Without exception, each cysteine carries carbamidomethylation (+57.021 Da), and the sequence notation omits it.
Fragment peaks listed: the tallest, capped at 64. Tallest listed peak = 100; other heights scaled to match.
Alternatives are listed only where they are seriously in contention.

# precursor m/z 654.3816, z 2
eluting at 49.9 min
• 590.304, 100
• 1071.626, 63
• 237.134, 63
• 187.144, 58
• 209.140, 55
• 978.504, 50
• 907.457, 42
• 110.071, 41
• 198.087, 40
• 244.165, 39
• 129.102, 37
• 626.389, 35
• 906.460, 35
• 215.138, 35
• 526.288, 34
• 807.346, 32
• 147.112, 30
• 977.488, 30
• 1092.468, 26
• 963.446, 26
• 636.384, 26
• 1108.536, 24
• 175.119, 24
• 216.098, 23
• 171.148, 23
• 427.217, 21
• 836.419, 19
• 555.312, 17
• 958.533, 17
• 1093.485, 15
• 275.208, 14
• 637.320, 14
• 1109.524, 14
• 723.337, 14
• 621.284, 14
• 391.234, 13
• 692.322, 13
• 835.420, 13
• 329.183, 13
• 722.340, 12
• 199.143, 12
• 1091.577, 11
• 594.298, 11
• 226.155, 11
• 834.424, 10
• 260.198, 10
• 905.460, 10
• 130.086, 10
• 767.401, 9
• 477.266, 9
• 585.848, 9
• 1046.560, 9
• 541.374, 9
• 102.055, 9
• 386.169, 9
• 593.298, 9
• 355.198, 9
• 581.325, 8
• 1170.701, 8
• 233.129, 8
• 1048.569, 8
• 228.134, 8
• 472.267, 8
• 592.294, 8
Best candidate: HVLCEKPLALK
Posterior probability: 50%
Close rivals: HVLCEKPIALK 50%
The sequence fits with Ile and with Leu.
Neutral mass: 1306.749 Da
Annotated peaks, taking the likeliest candidate: imm E = 102.055; imm H = 110.071; y1-H2O = 129.102; y1-NH3 = 130.086; y1 = 147.112; a2 = 209.140; b2 = 237.134; y2 = 260.198; int. EKP = 355.198; y5 = 541.374; b10++ = 581.325; y10++ = 585.848; b5-H2O = 621.284; b6 = 767.401; y8 = 958.533; b9 = 1048.569; y9 = 1071.626; y10 = 1170.701

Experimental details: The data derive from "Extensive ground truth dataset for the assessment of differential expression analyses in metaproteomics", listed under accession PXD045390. Protein digestion was performed with trypsin. The spectra come from Orbitrap Exploris 480, and fragmentation was by HCD.